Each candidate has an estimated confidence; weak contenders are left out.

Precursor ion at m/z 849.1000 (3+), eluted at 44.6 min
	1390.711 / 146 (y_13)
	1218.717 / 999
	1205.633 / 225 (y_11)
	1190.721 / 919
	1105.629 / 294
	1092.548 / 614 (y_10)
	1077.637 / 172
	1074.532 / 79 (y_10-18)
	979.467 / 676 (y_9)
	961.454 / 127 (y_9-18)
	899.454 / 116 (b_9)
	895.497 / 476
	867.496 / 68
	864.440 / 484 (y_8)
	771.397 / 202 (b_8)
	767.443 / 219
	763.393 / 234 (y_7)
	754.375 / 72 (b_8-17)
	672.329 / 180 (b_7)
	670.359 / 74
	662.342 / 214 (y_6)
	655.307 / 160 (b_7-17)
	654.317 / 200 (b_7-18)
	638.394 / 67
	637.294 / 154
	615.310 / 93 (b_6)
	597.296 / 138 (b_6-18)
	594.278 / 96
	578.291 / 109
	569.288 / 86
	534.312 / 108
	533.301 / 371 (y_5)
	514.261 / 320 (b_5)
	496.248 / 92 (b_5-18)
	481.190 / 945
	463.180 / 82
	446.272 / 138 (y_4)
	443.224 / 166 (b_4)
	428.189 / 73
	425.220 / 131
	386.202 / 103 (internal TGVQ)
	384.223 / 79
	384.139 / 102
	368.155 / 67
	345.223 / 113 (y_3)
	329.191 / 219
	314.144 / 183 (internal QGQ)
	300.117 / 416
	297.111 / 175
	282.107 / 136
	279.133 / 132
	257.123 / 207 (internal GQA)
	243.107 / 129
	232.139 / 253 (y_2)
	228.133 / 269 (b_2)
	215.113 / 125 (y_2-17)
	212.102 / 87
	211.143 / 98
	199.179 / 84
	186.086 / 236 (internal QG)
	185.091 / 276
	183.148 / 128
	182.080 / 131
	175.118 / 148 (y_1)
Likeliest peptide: [Carbamidomethyl]-LGSQATGVQGQAGQLLDTTESTLGR
Probability correct: 0.60
Alternative assignments: anything else, probability 0.40

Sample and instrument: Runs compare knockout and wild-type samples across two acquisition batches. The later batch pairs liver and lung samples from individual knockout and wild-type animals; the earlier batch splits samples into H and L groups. Protein cleavage by trypsin. Fragmented using HCD.